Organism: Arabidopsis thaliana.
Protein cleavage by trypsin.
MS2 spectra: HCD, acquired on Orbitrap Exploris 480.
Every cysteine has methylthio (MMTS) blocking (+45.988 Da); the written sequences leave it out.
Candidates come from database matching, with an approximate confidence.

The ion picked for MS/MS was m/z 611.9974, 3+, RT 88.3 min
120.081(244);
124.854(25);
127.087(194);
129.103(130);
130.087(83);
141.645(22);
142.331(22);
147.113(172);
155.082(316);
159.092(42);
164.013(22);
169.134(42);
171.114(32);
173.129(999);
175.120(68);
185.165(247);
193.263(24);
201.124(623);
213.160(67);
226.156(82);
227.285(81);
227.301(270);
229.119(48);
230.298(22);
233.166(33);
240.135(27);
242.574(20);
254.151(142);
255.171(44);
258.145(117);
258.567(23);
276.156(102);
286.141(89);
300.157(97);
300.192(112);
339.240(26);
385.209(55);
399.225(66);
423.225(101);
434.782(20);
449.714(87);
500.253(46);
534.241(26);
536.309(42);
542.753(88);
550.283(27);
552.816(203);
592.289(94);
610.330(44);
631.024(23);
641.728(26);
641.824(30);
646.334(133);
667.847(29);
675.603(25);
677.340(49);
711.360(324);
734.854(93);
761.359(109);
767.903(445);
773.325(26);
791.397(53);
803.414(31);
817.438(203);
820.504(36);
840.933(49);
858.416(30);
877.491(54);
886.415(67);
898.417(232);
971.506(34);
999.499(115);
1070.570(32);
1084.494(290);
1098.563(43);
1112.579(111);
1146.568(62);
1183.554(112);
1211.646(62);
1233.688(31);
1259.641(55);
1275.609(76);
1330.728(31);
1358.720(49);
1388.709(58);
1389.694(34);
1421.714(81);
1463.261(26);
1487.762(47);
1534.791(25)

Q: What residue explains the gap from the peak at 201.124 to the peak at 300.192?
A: Observed 99.068, residue mass 99.068, matched to valine (V).

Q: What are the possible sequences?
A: SLVISDDARPMILFEK
How sure: confident, 99%

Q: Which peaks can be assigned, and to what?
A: y1 147.113, y2 276.156, y3 423.225, y4 536.309, y7 877.491, y9++ 552.816, y10++ 610.330, y11++ 667.847, y12 1421.714, y12++ 711.360, y13 1534.791, y13++ 767.903, y14++ 817.438, b2 201.124, b3 300.192, y1-H2O 129.103, y1-NH3 130.087, y2-H2O 258.145, a2 173.129, internal-LV-CO 185.165, internal-LV 213.160, F immonium 120.081

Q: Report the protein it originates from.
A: Protein CANDIDATE G-PROTEIN COUPLED RECEPTOR 7 (CAND7, F4JY11), residues 28 to 43 (not unique: other genes encoding it, 1).

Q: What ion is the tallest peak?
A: The annotation at m/z 173.129 is a2, which stands for the first 2 residues (SL), charge 1+, minus CO.

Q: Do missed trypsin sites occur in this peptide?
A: No site was missed.